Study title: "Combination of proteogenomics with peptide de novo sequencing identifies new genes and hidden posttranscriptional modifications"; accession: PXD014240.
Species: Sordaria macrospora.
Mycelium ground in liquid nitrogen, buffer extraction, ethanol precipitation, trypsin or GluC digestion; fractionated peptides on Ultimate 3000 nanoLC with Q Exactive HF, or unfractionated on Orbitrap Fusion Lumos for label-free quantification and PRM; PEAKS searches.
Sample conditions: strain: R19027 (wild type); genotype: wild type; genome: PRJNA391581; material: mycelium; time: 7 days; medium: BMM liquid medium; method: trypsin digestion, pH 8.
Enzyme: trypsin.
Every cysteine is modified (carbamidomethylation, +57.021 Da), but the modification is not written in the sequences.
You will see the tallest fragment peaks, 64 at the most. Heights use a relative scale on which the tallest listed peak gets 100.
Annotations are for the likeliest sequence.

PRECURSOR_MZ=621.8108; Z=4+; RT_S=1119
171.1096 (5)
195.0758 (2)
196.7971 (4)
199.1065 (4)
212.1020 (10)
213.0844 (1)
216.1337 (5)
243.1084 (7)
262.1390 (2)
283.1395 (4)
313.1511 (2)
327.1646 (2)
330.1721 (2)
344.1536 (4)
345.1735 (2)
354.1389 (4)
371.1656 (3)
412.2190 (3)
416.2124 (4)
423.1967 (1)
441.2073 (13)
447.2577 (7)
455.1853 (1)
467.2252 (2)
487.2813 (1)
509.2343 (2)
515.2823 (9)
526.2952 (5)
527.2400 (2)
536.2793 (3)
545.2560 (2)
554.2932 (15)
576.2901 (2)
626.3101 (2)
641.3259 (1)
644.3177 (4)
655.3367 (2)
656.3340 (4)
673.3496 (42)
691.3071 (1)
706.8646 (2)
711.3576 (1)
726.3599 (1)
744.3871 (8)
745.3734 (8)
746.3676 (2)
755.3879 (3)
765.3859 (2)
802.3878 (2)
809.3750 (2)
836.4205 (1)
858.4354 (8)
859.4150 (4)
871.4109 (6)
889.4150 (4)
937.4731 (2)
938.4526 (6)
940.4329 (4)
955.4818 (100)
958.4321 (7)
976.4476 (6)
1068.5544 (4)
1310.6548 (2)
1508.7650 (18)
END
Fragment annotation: y2 (262.1390), y4 (447.2577), y5 (576.2901), y6 (673.3496), y7 (744.3871), y8 (858.4354), y9 (955.4818), y10 (1068.5544), y13 (1310.6548), y15 (1508.7650), b2 (216.1337), b3 (345.1735), b4 (416.2124), b5 (515.2823), b6 (644.3177), b7 (745.3734), b8 (802.3878), b9 (889.4150), b10 (976.4476), b16++ (765.3859), y6-H2O (655.3367), y6-NH3 (656.3340), y9-H2O (937.4731), y9-NH3 (938.4526), y15-NH3++ (746.3676), b2-NH3 (199.1065), b3-H2O (327.1646), b6-H2O (626.3101), b9-H2O (871.4109), b10-H2O (958.4321), int PN (212.1020), int GGQ (243.1084), int PNA (283.1395), int PTGG (313.1511), int TGGQ (344.1536), int PEGK (412.2190), int PTGGQ (441.2073), int PNAPE (509.2343), int PTGGQI (554.2932)
Assignment: SKEAVETGSSPTGGQIPNAPEGKDK
Confidence in the match: confident
Runners-up: none found
Modified residues: none | Monoisotopic mass: 2483.2140 Da | Precursor mass error: +0.0 ppm | Share of listed intensity explained: 85% | Backbone bonds with an ion: 18 of 24 | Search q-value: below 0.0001 | Source protein: Uncharacterized protein (SMACR_08786, A0A8S8ZN36)